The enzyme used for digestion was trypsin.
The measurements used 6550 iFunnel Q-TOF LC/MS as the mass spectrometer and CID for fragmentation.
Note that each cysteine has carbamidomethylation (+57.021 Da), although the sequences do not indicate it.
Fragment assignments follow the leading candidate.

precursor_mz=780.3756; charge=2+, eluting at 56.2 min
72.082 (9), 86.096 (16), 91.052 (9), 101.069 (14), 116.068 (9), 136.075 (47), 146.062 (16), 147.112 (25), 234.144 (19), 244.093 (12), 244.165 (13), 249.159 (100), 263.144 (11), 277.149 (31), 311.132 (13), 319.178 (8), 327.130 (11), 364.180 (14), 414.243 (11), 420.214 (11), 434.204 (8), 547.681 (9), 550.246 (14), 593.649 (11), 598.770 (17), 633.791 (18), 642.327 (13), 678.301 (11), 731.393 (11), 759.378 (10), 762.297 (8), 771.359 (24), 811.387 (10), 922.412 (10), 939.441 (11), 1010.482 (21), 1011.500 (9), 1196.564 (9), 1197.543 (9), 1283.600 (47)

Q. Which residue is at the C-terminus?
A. Lysine, K.

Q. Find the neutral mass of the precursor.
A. 1558.737 Da, from (m/z − 1.00728) × 2.

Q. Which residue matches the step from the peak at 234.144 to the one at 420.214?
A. The peaks are 186.070 apart, matching tryptophan (W) with residue mass 186.079.

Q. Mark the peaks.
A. y1 +K at 147.11, y2 +S at 234.14, y3 +W at 420.21, y6 +YVE at 811.39, y7 +Q at 939.44, y8 +A at 1010.48, y10 +GE at 1196.56, y10^2+ at 598.77, y11 +S at 1283.60, b2 +YL at 277.15, b3 +S at 364.18, b5 +GE at 550.25, y7-17 at 922.41, y11-17^2+ at 633.79, a2 at 249.16, precursor-18^2+ at 771.36, V immonium at 72.08, L/I immonium at 86.10, Q immonium at 101.07, Y immonium at 136.08

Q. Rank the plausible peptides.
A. {"YLSGEAQYVEWSK": "near certain"}

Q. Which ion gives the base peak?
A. m/z 249.159 is assigned as a2, that is, the first 2 residues (YL), charge 1+, minus CO.

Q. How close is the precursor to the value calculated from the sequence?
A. The deviation from the calculated m/z of 780.3725 is +4.0 ppm.

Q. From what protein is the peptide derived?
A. UTP--glucose-1-phosphate uridylyltransferase (L484_007784, W9S3E1, Morus notabilis), residues 44 to 56.